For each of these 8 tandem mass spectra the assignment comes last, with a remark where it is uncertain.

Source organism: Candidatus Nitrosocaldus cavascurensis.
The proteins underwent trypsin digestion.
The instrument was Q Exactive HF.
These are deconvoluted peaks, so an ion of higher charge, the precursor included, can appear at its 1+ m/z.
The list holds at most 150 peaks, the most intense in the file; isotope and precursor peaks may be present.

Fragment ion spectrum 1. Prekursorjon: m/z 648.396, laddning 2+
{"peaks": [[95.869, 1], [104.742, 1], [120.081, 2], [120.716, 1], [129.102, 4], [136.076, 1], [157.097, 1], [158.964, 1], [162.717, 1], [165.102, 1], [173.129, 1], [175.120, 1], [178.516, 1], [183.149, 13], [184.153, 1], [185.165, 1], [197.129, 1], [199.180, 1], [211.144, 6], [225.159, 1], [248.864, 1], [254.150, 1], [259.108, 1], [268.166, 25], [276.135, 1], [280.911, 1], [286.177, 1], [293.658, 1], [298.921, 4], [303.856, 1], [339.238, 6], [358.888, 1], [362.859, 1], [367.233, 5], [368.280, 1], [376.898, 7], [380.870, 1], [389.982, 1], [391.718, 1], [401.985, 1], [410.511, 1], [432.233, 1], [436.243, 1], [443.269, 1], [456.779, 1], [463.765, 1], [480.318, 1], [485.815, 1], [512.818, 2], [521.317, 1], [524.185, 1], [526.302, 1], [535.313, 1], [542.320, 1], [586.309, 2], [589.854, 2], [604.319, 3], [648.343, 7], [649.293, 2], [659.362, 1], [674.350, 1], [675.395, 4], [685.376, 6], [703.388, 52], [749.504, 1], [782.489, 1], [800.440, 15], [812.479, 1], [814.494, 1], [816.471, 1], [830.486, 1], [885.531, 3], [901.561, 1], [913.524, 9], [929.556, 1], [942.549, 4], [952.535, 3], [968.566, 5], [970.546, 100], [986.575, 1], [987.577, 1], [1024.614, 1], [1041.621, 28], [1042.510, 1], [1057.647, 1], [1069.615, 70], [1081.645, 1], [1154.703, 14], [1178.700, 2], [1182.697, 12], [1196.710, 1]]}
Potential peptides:
- VPGLGLAVIGMLGV (prob. 60%)
Annotation: 339.238: a4, 367.233: b4, 1178.700: b13, 1196.710: y13, 157.097: y2-H2O, 929.556: y10, 197.129: b2, 254.150: b3

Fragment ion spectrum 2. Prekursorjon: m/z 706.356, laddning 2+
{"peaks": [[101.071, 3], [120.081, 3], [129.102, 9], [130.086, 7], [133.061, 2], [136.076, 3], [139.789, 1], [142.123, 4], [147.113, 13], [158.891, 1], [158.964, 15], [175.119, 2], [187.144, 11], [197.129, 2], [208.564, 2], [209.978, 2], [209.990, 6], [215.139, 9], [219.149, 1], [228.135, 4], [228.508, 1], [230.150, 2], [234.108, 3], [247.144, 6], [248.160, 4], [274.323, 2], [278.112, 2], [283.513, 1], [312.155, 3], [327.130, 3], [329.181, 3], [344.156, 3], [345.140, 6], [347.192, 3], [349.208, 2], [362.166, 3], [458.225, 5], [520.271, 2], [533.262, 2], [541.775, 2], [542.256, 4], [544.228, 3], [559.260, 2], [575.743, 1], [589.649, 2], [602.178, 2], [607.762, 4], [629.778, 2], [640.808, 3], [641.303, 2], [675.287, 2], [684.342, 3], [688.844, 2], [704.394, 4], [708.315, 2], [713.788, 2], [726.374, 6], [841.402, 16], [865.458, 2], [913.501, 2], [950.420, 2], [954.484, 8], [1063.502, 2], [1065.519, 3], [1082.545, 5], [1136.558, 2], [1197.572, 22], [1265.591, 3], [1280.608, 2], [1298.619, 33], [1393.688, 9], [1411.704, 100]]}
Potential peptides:
- ITDQIDAIGNTTK + a sodium ion in place of a proton (+21.982 Da) (site open) (prob. 90%)
Annotation: 1411.704: precursor, 1298.619: y12, 1197.572: y11, 841.402: y8, 147.113: y1, 187.144: a2, 215.139: b2, 129.102: y1-H2O, 954.484: y9, 130.086: y1-NH3, 345.140: int(TDQ), 1082.545: y10, 458.225: b4, 248.160: y2, 704.394: y7, 1065.519: y10-NH3, 327.130: int(TDQ-H2O), 1265.591: b12, 312.155: b3-H2O, 101.071: Imm-Q, 640.808: y12-H2O++, 1063.502: b10, 520.271: y5, 533.262: y10-NH3++, 230.150: y2-H2O, 708.315: b6, 1280.608: y12-H2O, 349.208: y3, 541.775: y10++, 197.129: b2-H2O

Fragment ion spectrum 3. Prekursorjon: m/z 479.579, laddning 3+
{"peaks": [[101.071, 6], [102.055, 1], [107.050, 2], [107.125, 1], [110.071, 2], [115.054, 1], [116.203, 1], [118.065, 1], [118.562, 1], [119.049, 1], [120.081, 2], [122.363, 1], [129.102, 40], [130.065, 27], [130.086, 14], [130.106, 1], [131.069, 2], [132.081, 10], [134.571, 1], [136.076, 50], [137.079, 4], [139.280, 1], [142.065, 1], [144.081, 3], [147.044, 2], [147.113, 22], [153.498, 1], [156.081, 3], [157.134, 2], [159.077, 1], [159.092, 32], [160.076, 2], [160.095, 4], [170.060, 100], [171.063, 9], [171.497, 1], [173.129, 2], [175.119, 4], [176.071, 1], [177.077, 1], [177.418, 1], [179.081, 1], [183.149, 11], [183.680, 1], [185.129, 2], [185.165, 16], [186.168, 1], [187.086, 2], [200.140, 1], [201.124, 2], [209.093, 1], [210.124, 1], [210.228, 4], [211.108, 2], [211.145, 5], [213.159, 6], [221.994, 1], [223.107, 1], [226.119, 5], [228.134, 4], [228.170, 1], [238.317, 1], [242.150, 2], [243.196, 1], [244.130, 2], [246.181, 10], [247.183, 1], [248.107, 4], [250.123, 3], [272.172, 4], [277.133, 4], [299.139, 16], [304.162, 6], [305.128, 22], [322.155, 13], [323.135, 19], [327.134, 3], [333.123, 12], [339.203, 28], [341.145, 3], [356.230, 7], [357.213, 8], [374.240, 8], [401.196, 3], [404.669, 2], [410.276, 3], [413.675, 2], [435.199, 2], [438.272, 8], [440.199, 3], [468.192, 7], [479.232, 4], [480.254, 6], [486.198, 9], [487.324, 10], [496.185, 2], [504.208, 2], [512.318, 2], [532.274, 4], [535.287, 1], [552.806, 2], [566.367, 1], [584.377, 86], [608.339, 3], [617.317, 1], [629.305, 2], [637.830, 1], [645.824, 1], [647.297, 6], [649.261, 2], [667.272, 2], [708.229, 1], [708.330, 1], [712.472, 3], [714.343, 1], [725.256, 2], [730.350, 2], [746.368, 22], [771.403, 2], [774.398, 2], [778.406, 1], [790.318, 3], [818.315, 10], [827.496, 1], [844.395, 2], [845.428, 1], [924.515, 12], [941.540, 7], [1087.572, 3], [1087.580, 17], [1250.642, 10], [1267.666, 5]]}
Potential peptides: unknown

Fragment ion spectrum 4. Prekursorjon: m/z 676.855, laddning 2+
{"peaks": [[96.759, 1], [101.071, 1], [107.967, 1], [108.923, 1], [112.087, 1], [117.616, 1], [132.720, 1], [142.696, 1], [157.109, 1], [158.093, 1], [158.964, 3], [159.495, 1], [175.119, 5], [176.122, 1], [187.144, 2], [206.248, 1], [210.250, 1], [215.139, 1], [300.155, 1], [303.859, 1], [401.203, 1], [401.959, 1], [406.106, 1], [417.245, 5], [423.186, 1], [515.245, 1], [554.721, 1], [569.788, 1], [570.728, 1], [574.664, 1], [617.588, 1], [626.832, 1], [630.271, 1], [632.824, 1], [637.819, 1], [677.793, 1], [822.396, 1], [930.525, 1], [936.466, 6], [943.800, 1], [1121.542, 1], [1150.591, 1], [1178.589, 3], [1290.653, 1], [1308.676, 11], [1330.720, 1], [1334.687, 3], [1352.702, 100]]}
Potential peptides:
- TLGEIIATDLER with a sodium ion in place of a proton (+21.982 Da); the site is not settled (prob. 30%)
Annotation: 1352.702: precursor, 936.466: b9, 417.245: y3, 175.119: y1, 1178.589: b11, 187.144: a2, 1121.542: y10-NH3, 1150.591: a11, 930.525: y8, 215.139: b2, 423.186: b4, 515.245: y4-NH3, 112.087: Imm-R-NH3, 157.109: y1-H2O, 176.122: y1 13C, 569.788: y10++, 158.093: y1-NH3

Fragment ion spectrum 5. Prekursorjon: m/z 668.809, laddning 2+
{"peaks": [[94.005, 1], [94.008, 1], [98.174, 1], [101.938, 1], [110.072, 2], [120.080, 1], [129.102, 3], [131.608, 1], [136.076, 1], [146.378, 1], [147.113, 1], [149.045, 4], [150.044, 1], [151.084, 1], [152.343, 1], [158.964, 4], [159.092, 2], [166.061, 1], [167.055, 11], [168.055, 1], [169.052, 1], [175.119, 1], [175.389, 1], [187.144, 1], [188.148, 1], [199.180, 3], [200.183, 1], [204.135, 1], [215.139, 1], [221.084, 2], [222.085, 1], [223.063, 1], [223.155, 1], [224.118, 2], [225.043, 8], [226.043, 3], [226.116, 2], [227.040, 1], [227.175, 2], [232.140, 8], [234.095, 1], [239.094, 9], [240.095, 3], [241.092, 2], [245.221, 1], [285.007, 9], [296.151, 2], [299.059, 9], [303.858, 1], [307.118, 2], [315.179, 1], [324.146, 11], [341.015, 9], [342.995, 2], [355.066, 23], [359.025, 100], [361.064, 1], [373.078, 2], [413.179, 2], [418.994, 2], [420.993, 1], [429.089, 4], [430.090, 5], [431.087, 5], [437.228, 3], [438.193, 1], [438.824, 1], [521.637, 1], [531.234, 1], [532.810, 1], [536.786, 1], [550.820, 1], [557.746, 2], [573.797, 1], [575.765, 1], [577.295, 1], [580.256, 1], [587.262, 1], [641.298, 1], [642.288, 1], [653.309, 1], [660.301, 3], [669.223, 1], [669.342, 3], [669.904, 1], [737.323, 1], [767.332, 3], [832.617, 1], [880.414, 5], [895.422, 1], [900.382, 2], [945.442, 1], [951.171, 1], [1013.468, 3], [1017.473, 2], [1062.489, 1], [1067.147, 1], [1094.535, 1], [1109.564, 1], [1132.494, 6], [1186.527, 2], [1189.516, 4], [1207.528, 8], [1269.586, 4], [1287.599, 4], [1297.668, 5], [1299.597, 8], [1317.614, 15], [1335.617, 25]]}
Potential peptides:
- WHLYTEGW(diox)GR (prob. 35%)
Annotation: 324.146: b2, 232.140: y2, 437.228: b3, 1013.468: y8, 900.382: y7, 159.092: Imm-W, 296.151: a2, 110.072: Imm-H, 575.765: y9++, 136.076: Imm-Y, 737.323: y6, 175.119: y1

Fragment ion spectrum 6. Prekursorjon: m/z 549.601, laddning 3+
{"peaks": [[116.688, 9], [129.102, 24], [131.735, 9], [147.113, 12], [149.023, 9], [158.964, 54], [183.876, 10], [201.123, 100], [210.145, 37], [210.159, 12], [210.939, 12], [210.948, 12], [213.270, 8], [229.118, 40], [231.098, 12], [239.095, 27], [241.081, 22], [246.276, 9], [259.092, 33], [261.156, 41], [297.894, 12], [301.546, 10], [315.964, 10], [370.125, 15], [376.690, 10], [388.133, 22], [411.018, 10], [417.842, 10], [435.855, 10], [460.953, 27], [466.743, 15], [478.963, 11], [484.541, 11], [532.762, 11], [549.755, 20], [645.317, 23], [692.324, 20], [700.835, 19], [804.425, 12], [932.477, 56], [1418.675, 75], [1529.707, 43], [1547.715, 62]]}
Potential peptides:
- VEEEEVGAGKDKN(deam)NK (prob. 90%)
Mods: deamidation on N13; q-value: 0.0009; Residues the ladder does not order: E4-V6, G7-A8, G9-N13
Annotation: 201.123: a2, 1418.675: y13, 1547.715: y14, 932.477: y9, 1529.707: y14-H2O, 261.156: y2, 229.118: b2, 259.092: int(EE), 129.102: y1-H2O, 645.317: y12++, 241.081: int(EE-H2O), 388.133: int(EEE), 700.835: y13-H2O++, 370.125: int(EEE-H2O), 466.743: y9++, 231.098: int(EE-CO), 804.425: y7, 147.113: y1

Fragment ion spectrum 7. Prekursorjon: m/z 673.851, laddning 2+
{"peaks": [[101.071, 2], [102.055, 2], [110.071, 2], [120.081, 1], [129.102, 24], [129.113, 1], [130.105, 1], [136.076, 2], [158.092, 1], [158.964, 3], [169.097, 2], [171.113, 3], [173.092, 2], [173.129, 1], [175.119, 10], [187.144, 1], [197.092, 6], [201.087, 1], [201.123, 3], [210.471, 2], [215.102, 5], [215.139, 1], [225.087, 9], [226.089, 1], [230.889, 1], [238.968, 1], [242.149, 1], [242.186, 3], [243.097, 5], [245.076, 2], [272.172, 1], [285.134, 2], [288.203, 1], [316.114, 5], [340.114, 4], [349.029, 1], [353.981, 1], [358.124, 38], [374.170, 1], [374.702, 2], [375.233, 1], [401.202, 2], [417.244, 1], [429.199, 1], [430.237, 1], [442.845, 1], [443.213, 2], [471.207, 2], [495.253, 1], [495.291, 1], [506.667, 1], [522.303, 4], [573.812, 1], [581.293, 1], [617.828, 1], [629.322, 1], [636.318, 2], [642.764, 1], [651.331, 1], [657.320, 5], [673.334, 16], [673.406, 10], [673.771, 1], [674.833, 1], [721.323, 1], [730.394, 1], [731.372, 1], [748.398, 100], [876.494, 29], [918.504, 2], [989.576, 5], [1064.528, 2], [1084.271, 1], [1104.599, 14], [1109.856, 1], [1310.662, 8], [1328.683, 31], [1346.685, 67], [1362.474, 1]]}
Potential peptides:
- (ac)-AEDIKPEFSIR (prob. 85%)
Mods: acetylation on the N-terminus; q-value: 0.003; Residues the ladder does not order: A1-E2, P6-E7
Annotation: 748.398: y6, 1346.685: precursor, 358.124: b3, 876.494: y7, 1104.599: y9, 175.119: y1, 225.087: b2-H2O, 215.102: a2, 243.097: b2, 989.576: y8, 522.303: y4, 340.114: b3-H2O, 242.186: int(IK), 201.123: int(SI), 374.702: y6++, 102.055: Imm-E, 443.213: a4, 245.076: int(ED), 471.207: b4, 375.233: y3, 495.291: y8++, 120.081: Imm-F, 158.092: y1-NH3, 581.293: b5-H2O, 731.372: y6-NH3, 288.203: y2, 173.129: int(SI-CO), 730.394: y6-H2O, 430.237: y7-NH3++, 226.089: b2-H2O 13C, 129.113: Imm-R, 374.170: int(PEF)

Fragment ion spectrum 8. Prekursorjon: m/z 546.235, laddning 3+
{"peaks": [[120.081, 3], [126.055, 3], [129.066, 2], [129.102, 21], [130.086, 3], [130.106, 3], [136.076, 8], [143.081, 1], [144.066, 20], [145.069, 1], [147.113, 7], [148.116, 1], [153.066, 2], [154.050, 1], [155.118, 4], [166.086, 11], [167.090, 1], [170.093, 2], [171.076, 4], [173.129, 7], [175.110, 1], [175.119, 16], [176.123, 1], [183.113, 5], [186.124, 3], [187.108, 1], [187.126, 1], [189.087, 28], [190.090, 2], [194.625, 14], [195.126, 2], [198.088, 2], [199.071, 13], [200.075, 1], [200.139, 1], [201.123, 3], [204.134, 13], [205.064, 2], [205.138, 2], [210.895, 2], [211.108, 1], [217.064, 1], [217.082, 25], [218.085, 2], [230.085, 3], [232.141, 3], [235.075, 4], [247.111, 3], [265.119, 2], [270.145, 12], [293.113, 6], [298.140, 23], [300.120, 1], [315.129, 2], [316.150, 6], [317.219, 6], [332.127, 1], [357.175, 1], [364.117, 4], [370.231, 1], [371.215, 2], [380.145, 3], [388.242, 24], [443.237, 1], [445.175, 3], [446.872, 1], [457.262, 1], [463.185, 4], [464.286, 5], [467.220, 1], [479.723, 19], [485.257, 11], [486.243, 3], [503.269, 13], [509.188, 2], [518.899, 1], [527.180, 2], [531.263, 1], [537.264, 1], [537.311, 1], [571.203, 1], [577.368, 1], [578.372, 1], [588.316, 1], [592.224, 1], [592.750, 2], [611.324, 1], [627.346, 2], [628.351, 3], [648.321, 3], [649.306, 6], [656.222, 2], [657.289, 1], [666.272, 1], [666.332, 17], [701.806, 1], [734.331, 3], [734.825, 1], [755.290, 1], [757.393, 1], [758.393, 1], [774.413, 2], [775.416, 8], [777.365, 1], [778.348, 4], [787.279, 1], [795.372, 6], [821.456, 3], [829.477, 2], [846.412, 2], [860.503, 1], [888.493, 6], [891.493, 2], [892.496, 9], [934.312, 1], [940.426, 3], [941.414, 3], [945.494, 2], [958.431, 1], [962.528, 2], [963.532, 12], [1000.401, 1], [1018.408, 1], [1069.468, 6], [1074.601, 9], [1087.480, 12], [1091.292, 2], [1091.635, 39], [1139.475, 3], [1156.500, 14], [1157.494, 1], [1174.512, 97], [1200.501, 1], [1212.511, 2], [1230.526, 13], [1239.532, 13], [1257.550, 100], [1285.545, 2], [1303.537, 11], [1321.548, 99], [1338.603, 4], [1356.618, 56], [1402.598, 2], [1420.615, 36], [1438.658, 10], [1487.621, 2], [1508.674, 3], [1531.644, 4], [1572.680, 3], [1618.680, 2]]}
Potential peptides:
- DTVM(ox)SEYEYN(deam)GRR (prob. 99%)
Mods: oxidation on M4 and deamidation on N10; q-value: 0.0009; Residues the ladder does not order: D1-T2, G11-R12
Annotation: 1257.550: y10-CH4SO, 1321.548: y10, 1174.512: y9, 1356.618: y11-CH4SO, 1420.615: y11, 189.087: a2, 217.082: b2, 388.242: y3, 298.140: b3-H2O, 479.723: y7++, 666.332: y5, 175.119: y1, 1156.500: y9-H2O, 194.625: y3++, 199.071: b2-H2O, 503.269: y4, 1087.480: y8, 1303.537: y10-H2O, 485.257: y4-H2O, 136.076: Imm-Y, 173.129: int(TV-CO), 293.113: int(EY), 795.372: y6, 649.306: y5-NH3, 316.150: b3, 1069.468: y8-H2O, 183.113: int(TV-H2O), 235.075: int(M(ox)S), 364.117: int(M(ox)SE), 463.185: b4, 778.348: y6-NH3, 941.414: y7-NH3, 445.175: b4-H2O, 486.243: y4-NH3, 247.111: int(VM(ox)), 940.426: y7-H2O, 201.123: int(TV), 380.145: int(SEY), 509.188: int(SEYE), 265.119: int(EY-CO), 371.215: y3-NH3, 218.085: b2 13C, 195.126: y3++ 13C, 1402.598: y11-H2O, 190.090: a2 13C, 527.180: int(M(ox)SEY), 701.806: y11-H2O++, 777.365: y6-H2O, 370.231: y3-H2O, 200.075: b2-H2O 13C, 1157.494: y9-H2O 13C, 217.064: int(M(ox)S-H2O), 571.203: int(YEYN(deam)), 176.123: y1 13C, 958.431: y7